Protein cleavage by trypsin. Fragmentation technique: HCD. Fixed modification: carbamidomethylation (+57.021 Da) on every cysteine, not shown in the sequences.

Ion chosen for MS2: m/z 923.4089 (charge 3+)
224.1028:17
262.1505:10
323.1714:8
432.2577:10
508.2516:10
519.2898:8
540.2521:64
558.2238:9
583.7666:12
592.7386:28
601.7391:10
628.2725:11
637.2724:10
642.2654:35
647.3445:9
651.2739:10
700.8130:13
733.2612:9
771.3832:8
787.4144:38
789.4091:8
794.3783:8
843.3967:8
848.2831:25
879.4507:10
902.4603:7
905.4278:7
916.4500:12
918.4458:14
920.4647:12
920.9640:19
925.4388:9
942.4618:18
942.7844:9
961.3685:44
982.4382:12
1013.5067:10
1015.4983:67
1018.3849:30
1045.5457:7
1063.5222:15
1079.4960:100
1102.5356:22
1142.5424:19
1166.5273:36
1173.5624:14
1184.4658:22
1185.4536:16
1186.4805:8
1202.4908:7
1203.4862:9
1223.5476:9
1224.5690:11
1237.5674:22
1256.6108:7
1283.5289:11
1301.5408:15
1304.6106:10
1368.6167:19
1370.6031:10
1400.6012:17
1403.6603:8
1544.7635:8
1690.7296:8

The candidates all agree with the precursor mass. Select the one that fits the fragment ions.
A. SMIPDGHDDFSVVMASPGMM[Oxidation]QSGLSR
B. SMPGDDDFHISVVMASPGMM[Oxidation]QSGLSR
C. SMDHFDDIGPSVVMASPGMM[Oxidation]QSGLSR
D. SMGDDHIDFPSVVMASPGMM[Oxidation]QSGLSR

It is C, SMDHFDDIGPSVVMASPGMM[Oxidation]QSGLSR.

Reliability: fairly confident, 95%
Assigned peaks: 1079.4960 y10, 1015.4983 y10-CH4SO, 540.2521 y10++, 961.3685 b8, 1166.5273 y11, 642.2654 b12-H2O++, 1018.3849 b9, 592.7386 b11-H2O++, 848.2831 b7, 1237.5674 y12, 1184.4658 b11-H2O, 1102.5356 y11-CH4SO, 1368.6167 y13, 1400.6012 b13, 1301.5408 b12, 918.4458 y9-CH4SO, 1173.5624 y12-CH4SO, 700.8130 b13++, 583.7666 y11++, 982.4382 y9, 1283.5289 b12-H2O, 1304.6106 y13-CH4SO, 432.2577 y4, 508.2516 y10-CH4SO++, 601.7391 b11++, 651.2739 b12++, 262.1505 y2, 925.4388 y8, 647.3445 y6, 733.2612 b6, 1203.4862 b11 isotope, 558.2238 b10++, 519.2898 y5, 794.3783 y7, 1202.4908 b11